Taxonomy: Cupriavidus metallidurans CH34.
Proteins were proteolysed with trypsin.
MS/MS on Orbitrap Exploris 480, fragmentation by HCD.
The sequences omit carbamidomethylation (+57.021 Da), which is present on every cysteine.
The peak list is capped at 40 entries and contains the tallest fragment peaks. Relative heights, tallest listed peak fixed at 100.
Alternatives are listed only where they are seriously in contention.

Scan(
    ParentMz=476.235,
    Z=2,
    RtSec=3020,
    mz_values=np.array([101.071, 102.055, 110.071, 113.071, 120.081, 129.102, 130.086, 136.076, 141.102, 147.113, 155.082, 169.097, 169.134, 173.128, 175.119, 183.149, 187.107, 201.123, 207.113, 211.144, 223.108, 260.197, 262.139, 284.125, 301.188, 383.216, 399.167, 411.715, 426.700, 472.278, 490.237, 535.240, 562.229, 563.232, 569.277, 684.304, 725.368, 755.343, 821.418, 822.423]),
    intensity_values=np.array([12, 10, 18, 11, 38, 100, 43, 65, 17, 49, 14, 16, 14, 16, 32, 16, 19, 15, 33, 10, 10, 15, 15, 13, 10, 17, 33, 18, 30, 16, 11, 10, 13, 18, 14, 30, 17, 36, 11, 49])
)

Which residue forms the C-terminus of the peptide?
Arginine, R.

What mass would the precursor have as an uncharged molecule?
It is 950.455 Da, since (m/z − 1.00728) × 2 gives that value.

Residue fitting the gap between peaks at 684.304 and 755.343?
The gap equals 71.039 and corresponds to alanine (A), which has a residue mass of 71.037.

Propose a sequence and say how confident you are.
VPADADHAR
How sure: confident

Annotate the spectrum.
y7 = 755.343 | y1 = 175.119 | y8(2+) = 426.700 | y6 = 684.304 | immonium H = 110.071 | y3 = 383.216 | y5 = 569.277 | a2 = 169.134 | int(PAD) = 284.125

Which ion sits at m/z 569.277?
m/z 569.277 is identified as y5, representing the last 5 residues (ADHAR), charge 1+.